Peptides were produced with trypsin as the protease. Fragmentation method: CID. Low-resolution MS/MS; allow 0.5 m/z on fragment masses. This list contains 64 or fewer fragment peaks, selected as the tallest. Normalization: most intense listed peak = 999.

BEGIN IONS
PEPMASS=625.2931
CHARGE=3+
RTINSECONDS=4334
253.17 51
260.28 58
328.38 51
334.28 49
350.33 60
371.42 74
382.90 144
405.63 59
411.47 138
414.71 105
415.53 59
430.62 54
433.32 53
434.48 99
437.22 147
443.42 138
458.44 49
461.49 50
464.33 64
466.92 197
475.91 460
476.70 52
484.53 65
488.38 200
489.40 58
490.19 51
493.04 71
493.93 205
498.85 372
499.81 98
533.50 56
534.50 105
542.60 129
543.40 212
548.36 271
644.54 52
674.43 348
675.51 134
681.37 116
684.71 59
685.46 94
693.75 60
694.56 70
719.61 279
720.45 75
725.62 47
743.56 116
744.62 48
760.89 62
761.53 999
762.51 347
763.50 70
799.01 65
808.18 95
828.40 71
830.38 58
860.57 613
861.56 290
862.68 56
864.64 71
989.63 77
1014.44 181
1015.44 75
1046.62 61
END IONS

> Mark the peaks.
m/z 260.28: y2 +IK
m/z 488.38: y4 +VE
m/z 674.43: y6 +SV
m/z 761.53: y7 +S
m/z 860.57: y8 +V
m/z 989.63: y9 +E
m/z 1046.62: y10 +G
m/z 719.61: y13²⁺ +PM(+15.99)M(+15.99)
m/z 437.22: b4
m/z 681.37: b6 +PM(+15.99)
m/z 828.40: b7 +M(+15.99)
m/z 414.71: b7²⁺
m/z 443.42: b8²⁺ +G
m/z 1014.44: b9 +E
m/z 644.54: b12²⁺ +VSS
m/z 743.56: b14²⁺ +VV
m/z 808.18: b15²⁺ +E
m/z 864.64: b16²⁺ +I
m/z 434.48: b8-H2O²⁺
m/z 498.85: b9-H2O²⁺
m/z 548.36: b10-H2O²⁺
m/z 489.40: y4 isotope
m/z 675.51: y6 isotope
m/z 762.51: y7 isotope
m/z 861.56: y8 isotope
m/z 1015.44: b9 isotope

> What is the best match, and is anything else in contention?
1. SPHDPM(+15.99)M(+15.99)GEVSSVVEIK [99%]

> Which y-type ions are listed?
y2, y4, y6, y7, y8, y9, y10 and y13.

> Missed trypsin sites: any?
None.

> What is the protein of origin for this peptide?
Transcriptional regulator (B9G79_03850, A0A1Z3N5J7, Bdellovibrio bacteriovorus), residues 189 to 205.

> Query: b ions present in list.
b4, b6, b7, b8, b9, b12, b14, b15 and b16.